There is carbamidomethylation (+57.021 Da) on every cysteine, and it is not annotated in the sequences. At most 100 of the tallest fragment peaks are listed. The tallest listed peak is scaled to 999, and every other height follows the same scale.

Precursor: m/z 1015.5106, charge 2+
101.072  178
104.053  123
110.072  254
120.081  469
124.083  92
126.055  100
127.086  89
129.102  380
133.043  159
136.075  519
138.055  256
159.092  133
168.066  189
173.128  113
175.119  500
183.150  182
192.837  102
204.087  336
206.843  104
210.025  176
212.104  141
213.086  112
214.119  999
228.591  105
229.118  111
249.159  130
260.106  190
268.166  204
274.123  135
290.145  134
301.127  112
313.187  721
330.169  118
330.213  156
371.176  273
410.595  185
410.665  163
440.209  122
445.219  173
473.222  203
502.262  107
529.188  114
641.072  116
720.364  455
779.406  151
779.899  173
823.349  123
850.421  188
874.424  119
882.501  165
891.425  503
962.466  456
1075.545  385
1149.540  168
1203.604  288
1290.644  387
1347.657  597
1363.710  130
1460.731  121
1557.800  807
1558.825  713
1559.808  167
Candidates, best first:
1. VNVCPLGSGALAGNPFSVDR	very high, 99%
PTMs: only the fixed ones; Chemical formula: C87H140N26O28S; Theoretical neutral mass: 2029.0051 Da; Precursor mass error: +0.8 ppm; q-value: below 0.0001; Source protein: Argininosuccinate lyase (DPMN_015012, A0A9D4NCU3); Precursor neutral mass: 2029.007 Da; Order not fixed by the main ion series: V1-N2, G9-A10, G13-N14, P15-V18
Annotated peaks: 120.081 -> immonium F | 133.043 -> immonium C(cam) | 175.119 -> y_1 | 212.104 -> int. NP | 214.119 -> b_2 | 260.106 -> int. VC | 268.166 -> int. PLG | 290.145 -> y_2 | 313.187 -> b_3 | 371.176 -> int. CPL | 445.219 -> a_4 | 473.222 -> b_4 | 720.364 -> y_6 | 779.406 -> y_16²⁺ | 850.421 -> y_17-H2O²⁺ | 891.425 -> y_8 | 962.466 -> y_9 | 1075.545 -> y_10 | 1203.604 -> y_12 | 1290.644 -> y_13 | 1347.657 -> y_14 | 1460.731 -> y_15 | 1557.800 -> y_16

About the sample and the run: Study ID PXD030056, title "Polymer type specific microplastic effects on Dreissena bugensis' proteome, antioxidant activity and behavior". Sample species: Dreissena rostriformis bugensis. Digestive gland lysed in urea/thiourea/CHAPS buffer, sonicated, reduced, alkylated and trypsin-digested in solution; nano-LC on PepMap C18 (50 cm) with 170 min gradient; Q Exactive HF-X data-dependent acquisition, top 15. Sample details: material: digestive gland. Protease: trypsin. The measurements were made on Q Exactive HF-X.